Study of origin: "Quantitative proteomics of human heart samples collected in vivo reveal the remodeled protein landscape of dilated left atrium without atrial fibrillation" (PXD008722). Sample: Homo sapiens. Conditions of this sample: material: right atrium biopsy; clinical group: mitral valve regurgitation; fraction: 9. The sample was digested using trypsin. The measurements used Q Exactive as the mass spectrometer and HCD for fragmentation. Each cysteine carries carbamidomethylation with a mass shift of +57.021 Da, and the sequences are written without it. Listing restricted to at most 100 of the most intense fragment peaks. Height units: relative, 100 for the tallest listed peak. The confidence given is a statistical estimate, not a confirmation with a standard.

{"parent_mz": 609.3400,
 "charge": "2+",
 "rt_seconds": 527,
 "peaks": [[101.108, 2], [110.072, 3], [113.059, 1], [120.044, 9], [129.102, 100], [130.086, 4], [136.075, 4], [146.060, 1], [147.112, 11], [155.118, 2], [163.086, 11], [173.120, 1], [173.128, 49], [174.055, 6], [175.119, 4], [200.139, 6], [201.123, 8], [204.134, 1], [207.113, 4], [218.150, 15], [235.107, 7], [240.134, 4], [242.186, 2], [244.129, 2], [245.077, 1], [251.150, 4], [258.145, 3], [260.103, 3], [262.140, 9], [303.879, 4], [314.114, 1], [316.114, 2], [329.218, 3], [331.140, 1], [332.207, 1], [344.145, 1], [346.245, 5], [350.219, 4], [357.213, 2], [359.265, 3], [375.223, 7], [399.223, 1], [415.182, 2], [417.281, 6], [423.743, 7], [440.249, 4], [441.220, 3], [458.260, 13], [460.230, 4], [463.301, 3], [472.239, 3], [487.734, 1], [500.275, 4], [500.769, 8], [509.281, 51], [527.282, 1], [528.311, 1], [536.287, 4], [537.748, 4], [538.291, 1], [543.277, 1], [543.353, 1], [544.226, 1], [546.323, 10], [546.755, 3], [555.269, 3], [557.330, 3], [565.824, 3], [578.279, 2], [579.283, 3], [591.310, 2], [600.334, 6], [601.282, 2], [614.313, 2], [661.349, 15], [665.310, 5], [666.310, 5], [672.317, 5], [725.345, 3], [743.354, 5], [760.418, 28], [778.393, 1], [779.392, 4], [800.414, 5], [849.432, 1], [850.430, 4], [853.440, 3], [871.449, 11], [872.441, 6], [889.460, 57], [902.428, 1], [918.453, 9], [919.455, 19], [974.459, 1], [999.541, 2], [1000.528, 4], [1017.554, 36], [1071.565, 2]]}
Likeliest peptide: SIKEVDEAKAK - secure, 99%
PTMs: none
Intensity explained: 70%
From protein: Calpastatin (CAST, P20810)
Residues: 311-321
Taxon: Homo sapiens
Measured neutral mass: 1216.665 Da
Order not fixed by the main ion series: none
Fragment ions: imm(K) (101.108); y1-H2O (129.102); y1-NH3 (130.086); y1 (147.112); a2 (173.128); y2-H2O (200.139); b2 (201.123); y2 (218.150); internal KE-H2O (240.134); internal IK (242.186); internal DE (245.077); internal KE (258.145); internal DEA (316.114); b3 (329.218); internal EVD (344.145); y3 (346.245); internal KEV (357.213); internal VDEA (415.182); y4 (417.281); b4-H2O (440.249); b4 (458.260); internal KEVD (472.239); y9-H2O^2+ (500.275); b9^2+ (500.769); y9^2+ (509.281); b10-H2O^2+ (527.282); y5-H2O (528.311); b10^2+ (536.287); y5 (546.323); b5 (557.330); y10^2+ (565.824); prec-H2O^2+ (600.334); y6 (661.349); y7 (760.418); y8-H2O (871.449); b8 (872.441); y8 (889.460); y9-H2O (999.541); b9 (1000.528); y9 (1017.554); b10 (1071.565)